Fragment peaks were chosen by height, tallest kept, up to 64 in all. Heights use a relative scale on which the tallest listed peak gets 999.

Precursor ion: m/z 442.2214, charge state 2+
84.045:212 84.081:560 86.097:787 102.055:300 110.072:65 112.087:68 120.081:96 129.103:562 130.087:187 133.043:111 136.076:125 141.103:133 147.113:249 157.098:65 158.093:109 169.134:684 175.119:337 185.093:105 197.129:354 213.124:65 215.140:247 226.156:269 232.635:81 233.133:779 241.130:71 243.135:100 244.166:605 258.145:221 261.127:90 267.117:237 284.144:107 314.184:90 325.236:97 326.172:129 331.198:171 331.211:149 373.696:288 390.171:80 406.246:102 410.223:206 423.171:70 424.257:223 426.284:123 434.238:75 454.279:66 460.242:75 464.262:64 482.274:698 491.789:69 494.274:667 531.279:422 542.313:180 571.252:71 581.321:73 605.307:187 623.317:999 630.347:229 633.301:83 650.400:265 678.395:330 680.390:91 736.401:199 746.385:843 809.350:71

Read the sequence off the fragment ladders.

Precursor (2+) at m/z 442.2214: neutral mass 882.428 Da.

For the y series, read from the C-terminus and start from water plus a proton (19.018):
y1 175.119: +156.101 = R
y ion 331.211: +156.092 = a gap (could be R, or G + V, in either order)
y ion 494.274: +163.063 = Y
y ion 623.317: +129.043 = E
y ion 736.401: +113.084 = L/I
End of the y ladder to MH+: 147.03 = M(+15.99)

Reading from the N-terminal end, the b series starts at a proton (1.007):
b2 261.127: +260.120 = a gap (could be L/I + M(+15.99), or P + Y, in either order)
b3 390.171: +129.044 = E

These steps get as far as M[Oxidation]LEY(156.092 Da)R, leaving the gaps open. Mass does not tell L from I, so L stands for either.

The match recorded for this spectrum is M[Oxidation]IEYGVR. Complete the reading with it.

GV weighs 156.090, for the gap of 156.092.
Total: 882.427 Da calculated, 882.428 Da from the precursor.

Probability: 0.99
Peak labels: y1 (175.119), y3 (331.211), y4 (494.274), y5 (623.317), y6 (736.401), b2 (261.127), b3 (390.171), y1-NH3 (158.093), y3-NH3 (314.184), y5-H2O (605.307), b2-CH4SO (197.129), b3-CH4SO (326.172), a2 (233.133), parent-CH4SO 2+ (410.223), immonium E-H2O (84.045), immonium L/I (86.097), immonium E (102.055), immonium R-NH3 (112.087), immonium Y (136.076)